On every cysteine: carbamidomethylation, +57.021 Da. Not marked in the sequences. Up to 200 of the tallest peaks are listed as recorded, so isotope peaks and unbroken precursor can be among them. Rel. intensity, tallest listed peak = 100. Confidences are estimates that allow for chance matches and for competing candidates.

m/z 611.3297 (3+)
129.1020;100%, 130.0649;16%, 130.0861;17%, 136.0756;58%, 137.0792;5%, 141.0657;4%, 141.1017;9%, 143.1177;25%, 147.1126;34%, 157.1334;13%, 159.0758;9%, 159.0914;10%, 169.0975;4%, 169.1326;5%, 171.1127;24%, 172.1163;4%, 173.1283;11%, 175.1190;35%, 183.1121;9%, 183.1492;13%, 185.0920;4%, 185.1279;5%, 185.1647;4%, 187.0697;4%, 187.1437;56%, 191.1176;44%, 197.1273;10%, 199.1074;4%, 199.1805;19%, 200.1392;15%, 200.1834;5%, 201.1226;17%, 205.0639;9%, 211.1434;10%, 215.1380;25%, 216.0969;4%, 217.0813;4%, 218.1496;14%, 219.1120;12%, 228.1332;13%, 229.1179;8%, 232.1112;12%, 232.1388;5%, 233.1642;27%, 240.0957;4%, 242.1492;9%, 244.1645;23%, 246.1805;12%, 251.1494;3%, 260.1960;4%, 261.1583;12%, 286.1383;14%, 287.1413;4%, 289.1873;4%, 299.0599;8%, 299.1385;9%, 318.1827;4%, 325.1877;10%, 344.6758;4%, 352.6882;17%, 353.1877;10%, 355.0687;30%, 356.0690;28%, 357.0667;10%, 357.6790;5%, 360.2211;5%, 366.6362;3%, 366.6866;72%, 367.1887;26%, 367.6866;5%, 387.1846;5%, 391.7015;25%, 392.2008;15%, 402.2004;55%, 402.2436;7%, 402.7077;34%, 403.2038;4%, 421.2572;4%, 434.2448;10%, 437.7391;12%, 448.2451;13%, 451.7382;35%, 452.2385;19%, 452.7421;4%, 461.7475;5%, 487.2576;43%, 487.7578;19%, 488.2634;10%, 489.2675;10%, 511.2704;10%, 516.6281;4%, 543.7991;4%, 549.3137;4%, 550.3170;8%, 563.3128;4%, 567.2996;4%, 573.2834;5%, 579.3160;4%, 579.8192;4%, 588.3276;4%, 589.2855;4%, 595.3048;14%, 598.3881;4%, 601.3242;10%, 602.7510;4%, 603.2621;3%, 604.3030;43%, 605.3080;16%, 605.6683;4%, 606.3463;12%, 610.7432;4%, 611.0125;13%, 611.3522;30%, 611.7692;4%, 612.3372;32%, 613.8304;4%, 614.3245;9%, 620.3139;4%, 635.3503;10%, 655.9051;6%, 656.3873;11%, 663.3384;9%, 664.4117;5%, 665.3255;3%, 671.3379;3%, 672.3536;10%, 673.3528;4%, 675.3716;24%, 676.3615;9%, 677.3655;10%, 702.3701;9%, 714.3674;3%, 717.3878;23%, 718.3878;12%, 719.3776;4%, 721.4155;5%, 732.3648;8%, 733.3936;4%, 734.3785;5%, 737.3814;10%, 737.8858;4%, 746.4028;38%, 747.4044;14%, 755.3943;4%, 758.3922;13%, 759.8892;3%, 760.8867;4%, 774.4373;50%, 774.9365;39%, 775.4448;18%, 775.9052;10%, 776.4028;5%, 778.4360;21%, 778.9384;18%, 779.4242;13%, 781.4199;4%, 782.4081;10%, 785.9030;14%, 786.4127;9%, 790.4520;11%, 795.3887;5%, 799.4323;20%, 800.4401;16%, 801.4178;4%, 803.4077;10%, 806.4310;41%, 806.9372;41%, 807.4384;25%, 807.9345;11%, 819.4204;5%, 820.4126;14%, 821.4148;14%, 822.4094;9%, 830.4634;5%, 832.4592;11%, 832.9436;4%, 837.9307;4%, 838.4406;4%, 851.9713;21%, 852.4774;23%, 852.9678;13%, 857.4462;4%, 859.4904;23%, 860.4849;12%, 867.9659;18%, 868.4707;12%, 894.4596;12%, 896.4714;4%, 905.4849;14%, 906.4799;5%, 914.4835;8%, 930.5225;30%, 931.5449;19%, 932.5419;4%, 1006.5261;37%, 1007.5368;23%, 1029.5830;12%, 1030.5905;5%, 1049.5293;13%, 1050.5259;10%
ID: PPIDATHAVAIASVEAAAK [90%]
Elemental formula: C81H134N22O26
Calculated mass: 1830.9840 Da
Precursor mass error: -9.1 ppm
Bonds covered: 14 of 18
Observed mass: 1830.967 Da
Termini: one end was not made by the enzyme
Order not shown by the fragments: P2-T6
Peak annotations: 129.1020 = y1-H2O; 130.0861 = y1-NH3; 147.1126 = y1; 200.1392 = y2-H2O; 201.1226 = y2-NH3; 218.1496 = y2; 242.1492 = int(AVA); 289.1873 = y3; 357.6790 = b7-H2O^2; 360.2211 = y4; 366.6866 = b7^2; 367.1887 = b7^2 M+1; 367.6866 = b7^2 M+2; 387.1846 = int(ASVE); 402.2004 = b8^2; 451.7382 = b9^2; 452.2385 = b9^2 M+1; 452.7421 = b9^2 M+2; 487.2576 = b10^2; 487.7578 = b10^2 M+1; 488.2634 = b10^2 M+2; 489.2675 = y5; 543.7991 = b11^2; 579.3160 = b12^2; 579.8192 = b12^2 M+1; 588.3276 = y6; 595.3048 = b6; 605.6683 = parent-NH3^3; 613.8304 = b13-H2O^2; 675.3716 = y7; 714.3674 = b7-H2O; 732.3648 = b7; 746.4028 = y8; 747.4044 = y8 M+1; 803.4077 = b8; 859.4904 = y9; 867.9659 = y18^2; 868.4707 = y18^2 M+1; 930.5225 = y10; 1029.5830 = y11; 1030.5905 = y11 M+1

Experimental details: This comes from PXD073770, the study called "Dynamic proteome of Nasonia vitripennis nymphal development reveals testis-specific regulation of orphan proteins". The sample was taken from Nasonia vitripennis. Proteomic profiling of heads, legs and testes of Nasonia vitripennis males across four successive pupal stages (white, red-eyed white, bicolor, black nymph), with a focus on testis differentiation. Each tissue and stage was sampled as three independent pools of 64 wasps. enzyme=trypsin. Recorded on Q Exactive HF.